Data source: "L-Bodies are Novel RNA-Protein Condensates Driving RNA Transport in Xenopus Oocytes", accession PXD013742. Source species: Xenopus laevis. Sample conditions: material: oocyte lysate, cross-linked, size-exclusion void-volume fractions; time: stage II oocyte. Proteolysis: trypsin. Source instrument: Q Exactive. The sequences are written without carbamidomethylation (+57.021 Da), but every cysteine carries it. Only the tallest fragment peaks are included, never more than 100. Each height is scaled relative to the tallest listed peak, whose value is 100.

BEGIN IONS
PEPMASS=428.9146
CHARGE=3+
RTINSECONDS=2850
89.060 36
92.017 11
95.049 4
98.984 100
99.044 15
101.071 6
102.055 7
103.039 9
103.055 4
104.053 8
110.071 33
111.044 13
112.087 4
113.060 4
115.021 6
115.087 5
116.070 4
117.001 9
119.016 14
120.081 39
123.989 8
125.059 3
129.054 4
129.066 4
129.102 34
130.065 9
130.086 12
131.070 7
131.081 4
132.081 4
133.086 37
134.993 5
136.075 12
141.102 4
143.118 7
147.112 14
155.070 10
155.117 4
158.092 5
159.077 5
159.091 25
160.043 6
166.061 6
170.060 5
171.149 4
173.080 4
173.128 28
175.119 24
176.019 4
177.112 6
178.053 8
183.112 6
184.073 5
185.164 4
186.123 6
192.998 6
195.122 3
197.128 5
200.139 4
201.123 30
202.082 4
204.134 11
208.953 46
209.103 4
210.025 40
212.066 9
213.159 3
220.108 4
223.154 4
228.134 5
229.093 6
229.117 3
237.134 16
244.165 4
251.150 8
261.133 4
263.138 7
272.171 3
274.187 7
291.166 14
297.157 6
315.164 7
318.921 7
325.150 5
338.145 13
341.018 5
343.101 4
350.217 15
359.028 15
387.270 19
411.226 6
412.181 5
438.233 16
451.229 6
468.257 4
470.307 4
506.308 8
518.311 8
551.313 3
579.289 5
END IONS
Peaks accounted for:
147.112,y1
204.134,y2
291.166,y3
438.233,y4
551.313,y5
468.257,y9²⁺
237.134,b2
350.217,b3
506.308,b5
129.102,y1-H2O
130.086,y1-NH3
186.123,y2-H2O
110.071,H immonium
120.081,F immonium
Possible identities:
1) VHLVGIDIFSGK - very strong, 99%
Modified residues: none; Formula: C60H97N15O16; Share of listed intensity explained: 21%; Bonds covered: 8 of 11; Order not shown by the fragments: V1-H2, V4-G5, I6-D7